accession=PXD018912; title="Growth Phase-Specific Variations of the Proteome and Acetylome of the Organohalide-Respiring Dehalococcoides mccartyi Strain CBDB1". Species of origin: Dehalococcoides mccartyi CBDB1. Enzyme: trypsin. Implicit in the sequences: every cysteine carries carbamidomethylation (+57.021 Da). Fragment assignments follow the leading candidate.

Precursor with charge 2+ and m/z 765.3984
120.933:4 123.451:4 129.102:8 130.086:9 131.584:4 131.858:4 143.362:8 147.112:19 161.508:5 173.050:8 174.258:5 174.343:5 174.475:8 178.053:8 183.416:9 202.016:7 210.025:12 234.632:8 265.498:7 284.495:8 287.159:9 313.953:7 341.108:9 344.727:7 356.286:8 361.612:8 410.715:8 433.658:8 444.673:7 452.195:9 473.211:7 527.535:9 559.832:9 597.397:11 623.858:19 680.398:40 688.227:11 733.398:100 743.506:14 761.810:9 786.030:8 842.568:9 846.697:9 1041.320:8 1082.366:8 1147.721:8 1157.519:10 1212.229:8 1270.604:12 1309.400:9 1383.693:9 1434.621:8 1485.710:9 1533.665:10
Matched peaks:
- 147.112: y1
- 743.506: y6
- 842.568: y7
- 559.832: y9²⁺
- 623.858: y11²⁺
- 341.108: b4
- 688.227: b7
- 1157.519: b11
- 1270.604: b12
- 1383.693: b13
- 129.102: y1-H2O
- 130.086: y1-NH3
- 597.397: y5-H2O
- 733.398: parent-CH4SO²⁺
Possible identities:
1. [Gln->pyro-Glu]-QGDGAEM[Oxidation]VKLELIK, probability 0.99
Formula: C66H112N16O23S
Error: +1.0 ppm
Backbone bonds with an ion: 8 of 13
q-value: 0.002
Species: Dehalococcoides mccartyi
Residues whose order the peaks leave open: Q1-D3, E6-M7, K9-E11